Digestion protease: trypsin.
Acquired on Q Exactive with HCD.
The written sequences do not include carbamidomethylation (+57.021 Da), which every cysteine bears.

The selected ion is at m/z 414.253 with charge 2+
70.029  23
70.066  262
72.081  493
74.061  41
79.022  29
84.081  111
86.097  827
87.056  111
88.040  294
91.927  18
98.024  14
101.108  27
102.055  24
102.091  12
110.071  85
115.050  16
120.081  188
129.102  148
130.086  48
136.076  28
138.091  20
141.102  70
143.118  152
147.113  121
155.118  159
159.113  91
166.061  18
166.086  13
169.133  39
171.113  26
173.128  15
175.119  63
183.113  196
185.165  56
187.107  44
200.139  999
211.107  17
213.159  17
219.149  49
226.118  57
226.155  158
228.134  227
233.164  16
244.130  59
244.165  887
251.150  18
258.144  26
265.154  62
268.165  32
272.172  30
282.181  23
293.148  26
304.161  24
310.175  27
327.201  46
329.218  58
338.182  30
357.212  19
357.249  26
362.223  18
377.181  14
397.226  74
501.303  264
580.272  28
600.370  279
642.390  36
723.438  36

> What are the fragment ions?
147.11 is y(1) +K, 244.17 is y(2) +P, 357.25 is y(3) +L, 501.30 is y(5) +SG, 600.37 is y(6) +V, 228.13 is b(2) +NL, 327.20 is b(3) +V, 129.10 is y(1)-H2O, 130.09 is y(1)-NH3, 226.16 is y(2)-H2O, 211.11 is b(2)-NH3, 310.18 is b(3)-NH3, 87.06 is a(1), 200.14 is a(2), 143.12 is int. GL-CO, 159.11 is int. VS-CO, 171.11 is int. GL, 185.17 is int. LV-CO, 187.11 is int. VS, 213.16 is int. LV, 226.12 is int. VSG-H2O, 244.13 is int. VSG, 258.14 is int. SGL, 268.17 is int. GLP, 357.21 is int. LVSG, 70.07 is imm P, 72.08 is imm V, 84.08 is imm K-NH3, 86.10 is imm L/I, 101.11 is imm K

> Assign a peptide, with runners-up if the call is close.
NLVSGLPK (confidence 0.99)

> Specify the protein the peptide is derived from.
Cell shape-determining protein MreB (mbl, L7VK88, Thermoclostridium stercorarium), residues 231 to 238.